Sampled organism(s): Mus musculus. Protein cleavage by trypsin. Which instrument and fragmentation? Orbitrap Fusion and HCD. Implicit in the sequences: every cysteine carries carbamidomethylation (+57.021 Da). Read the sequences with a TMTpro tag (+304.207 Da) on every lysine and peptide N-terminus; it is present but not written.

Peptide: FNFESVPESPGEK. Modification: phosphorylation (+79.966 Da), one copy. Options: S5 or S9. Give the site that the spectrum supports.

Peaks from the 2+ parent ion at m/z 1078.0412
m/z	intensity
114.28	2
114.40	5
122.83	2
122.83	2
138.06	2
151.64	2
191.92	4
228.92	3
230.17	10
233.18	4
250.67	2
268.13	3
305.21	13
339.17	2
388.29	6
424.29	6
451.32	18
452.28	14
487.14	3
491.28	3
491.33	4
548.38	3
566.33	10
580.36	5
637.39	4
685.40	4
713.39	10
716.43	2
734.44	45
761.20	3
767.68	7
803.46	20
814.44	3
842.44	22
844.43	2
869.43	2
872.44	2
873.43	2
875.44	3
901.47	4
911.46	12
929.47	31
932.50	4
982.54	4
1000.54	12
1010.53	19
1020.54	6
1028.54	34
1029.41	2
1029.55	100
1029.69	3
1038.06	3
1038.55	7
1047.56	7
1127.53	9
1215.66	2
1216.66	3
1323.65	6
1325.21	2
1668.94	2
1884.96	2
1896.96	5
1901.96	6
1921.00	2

S9 accounts for b5 at 929.47, b6 at 1028.54 and y7 at 1127.53, which S5 cannot do. Assigned site S9: FNFESVPES[Phospho]PGEK.

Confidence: 99%
Fragment annotation:
* 305.21 = whole tag
* 424.29 = a1
* 451.32 = y1
* 452.28 = b1
* 566.33 = b2
* 580.36 = y2
* 637.39 = y3
* 685.40 = a3
* 713.39 = b3
* 716.43 = y4-H2O
* 734.44 = y4
* 803.46 = y5-H3PO4
* 814.44 = a4
* 842.44 = b4
* 911.46 = b5-H2O
* 929.47 = b5
* 932.50 = y6-H3PO4
* 1000.54 = a6
* 1010.53 = b6-H2O
* 1028.54 = b6
* 1029.55 = y7-H3PO4
* 1127.53 = y7
* 1215.66 = y9-H3PO4
* 1216.66 = y9-H3PO4 isotope
* 1323.65 = b9-H3PO4